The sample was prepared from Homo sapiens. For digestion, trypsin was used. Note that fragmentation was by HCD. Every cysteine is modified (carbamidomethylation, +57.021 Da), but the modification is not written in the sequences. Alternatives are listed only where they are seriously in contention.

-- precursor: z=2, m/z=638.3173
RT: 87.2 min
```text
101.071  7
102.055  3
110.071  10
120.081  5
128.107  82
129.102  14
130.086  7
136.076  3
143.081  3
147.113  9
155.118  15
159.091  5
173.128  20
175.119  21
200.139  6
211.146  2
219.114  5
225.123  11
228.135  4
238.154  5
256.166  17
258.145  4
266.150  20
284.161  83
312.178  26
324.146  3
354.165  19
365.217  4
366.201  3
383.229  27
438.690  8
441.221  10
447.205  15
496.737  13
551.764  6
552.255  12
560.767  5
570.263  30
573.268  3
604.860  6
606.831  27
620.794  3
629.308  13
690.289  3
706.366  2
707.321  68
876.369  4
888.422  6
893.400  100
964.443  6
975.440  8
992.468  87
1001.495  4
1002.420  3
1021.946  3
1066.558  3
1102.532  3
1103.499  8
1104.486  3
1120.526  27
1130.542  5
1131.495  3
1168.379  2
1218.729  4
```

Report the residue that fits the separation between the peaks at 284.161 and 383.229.
Observed 99.068, residue mass 99.068, matched to valine (V).

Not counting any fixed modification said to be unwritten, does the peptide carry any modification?
Yes; acetylation on the N-terminus.

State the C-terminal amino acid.
Residue: arginine (R).

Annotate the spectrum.
imm Q (101.071); imm E (102.055); imm H (110.071); a_1 (128.107); imm W (159.091); y_1 (175.119); int QV-CO (200.139); int QV (228.135); a_2 (256.166); b_2-H2O (266.150); b_2 (284.161); y_2 (312.178); int WH (324.146); y_5 2+ (354.165); b_3-H2O (365.217); b_3-NH3 (366.201); b_3 (383.229); y_6-NH3 2+ (438.690); y_3 (441.221); y_6 2+ (447.205); y_7 2+ (496.737); y_8-H2O 2+ (551.764); y_4-H2O (552.255); y_8 2+ (560.767); y_4 (570.263); precursor-H2O 2+ (629.308); y_5-NH3 (690.289); b_5 (706.366); y_5 (707.321); y_6-NH3 (876.369); y_6 (893.400); b_7 (964.443); y_7-NH3 (975.440); y_7 (992.468); y_8-NH3 (1103.499); y_8 (1120.526)

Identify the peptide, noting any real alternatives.
[Acetyl]-IQVWHEEHR
Confidence in the match: high

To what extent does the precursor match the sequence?
Referenced to the computed m/z of 638.3151, the error is +3.5 ppm.